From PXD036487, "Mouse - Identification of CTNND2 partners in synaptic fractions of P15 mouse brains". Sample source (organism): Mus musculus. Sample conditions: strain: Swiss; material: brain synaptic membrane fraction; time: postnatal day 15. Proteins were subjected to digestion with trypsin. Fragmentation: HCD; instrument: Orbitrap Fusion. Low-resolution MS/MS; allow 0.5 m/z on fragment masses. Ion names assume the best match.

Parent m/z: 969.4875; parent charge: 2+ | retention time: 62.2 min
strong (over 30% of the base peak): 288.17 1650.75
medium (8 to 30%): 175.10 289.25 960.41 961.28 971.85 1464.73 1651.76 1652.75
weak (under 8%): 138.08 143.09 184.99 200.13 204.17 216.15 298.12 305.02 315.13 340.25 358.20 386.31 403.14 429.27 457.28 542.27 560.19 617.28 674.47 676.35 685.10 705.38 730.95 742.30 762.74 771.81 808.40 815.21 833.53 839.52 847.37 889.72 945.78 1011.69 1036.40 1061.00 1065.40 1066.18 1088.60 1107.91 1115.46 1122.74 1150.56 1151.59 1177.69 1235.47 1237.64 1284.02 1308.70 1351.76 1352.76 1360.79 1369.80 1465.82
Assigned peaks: b2 at 143.09, y1 at 175.10, y2 at 288.17, b4-H2O at 340.25, b4 at 358.20, y3 at 403.14, a5 at 429.27, b5 at 457.28, y5-NH3 at 705.38, parent-H2O(2+) at 960.41, parent-NH3(2+) at 961.28, y7 at 1036.40, b10 at 1088.60, y8-NH3 at 1150.56, y9-NH3 at 1237.64, y11-NH3 at 1464.73, y11-NH3 M+1 at 1465.82, b14 at 1650.75, b14 M+1 at 1651.76
Hits:
1) AASQVLNSMWQYRDLR | near certain, 99%
PTMs: none
Chemical formula: C84H132N26O25S
Intensity explained: 57%
Cleavages seen: 8 of 15
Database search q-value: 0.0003
Protein match: Catenin delta-2 (Ctnnd2, O35927)
Species: Mus musculus
Order taken from the database: S3-Q4, L6-M9, Q11-R13